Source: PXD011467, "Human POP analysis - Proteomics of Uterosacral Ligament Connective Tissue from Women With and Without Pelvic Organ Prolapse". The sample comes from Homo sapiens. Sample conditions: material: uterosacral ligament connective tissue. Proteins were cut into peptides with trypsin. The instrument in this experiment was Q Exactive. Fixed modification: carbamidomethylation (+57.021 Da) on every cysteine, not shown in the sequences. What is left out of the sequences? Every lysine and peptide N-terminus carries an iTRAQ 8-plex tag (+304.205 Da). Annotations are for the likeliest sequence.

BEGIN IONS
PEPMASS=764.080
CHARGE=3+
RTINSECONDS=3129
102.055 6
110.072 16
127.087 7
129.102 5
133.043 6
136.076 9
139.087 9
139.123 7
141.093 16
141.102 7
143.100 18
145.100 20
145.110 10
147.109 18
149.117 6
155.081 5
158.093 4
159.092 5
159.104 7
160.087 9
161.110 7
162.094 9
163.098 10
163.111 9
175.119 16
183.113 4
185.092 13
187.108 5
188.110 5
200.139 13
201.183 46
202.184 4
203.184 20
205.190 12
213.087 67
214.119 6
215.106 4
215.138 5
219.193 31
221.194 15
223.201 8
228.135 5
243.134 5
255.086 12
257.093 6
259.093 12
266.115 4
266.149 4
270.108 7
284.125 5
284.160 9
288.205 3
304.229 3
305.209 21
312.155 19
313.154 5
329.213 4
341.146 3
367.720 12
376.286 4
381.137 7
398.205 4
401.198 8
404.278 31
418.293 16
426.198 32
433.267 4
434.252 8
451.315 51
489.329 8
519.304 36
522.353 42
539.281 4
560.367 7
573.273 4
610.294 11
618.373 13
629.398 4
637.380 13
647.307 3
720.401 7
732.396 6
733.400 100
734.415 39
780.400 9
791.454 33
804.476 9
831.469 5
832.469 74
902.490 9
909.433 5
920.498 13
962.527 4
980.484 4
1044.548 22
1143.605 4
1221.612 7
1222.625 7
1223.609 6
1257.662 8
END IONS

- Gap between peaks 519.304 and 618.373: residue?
  For a gap of 99.069, the match is valine (V), with residue mass 99.068.

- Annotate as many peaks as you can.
  733.400 = b4 | 832.469 = b5 | 451.315 = y1 | 522.353 = y2 | 519.304 = b2 | 791.454 = y5 | 426.198 = PDVN internal | 404.278 = b1 | 1044.548 = b7 | 305.209 = intact tag | 312.155 = DVP internal | 920.498 = y6 | 637.380 = y3 | 618.373 = b3 | 367.720 = y4++ | 804.476 = a5 | 902.490 = y6-H2O | 1257.662 = b9 | 270.108 = GPD internal | 102.055 = immonium E | 284.125 = EGP internal | 539.281 = PDVNI internal | 266.115 = EGP-H2O internal | 376.286 = a1 | 1143.605 = b8 | 341.146 = GPDA internal

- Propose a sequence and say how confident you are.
  VDVDVPDVNIEGPDAK 0.99

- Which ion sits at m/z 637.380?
  The signal at m/z 637.380 is annotated y3: the last 3 residues (DAK), charge 1+.

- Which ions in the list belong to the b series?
  b1, b2, b3, b4, b5, b7, b8 and b9.

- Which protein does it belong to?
  Neuroblast differentiation-associated protein AHNAK (AHNAK, Q09666), residues 3186 to 3201.

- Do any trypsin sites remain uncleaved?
  None present.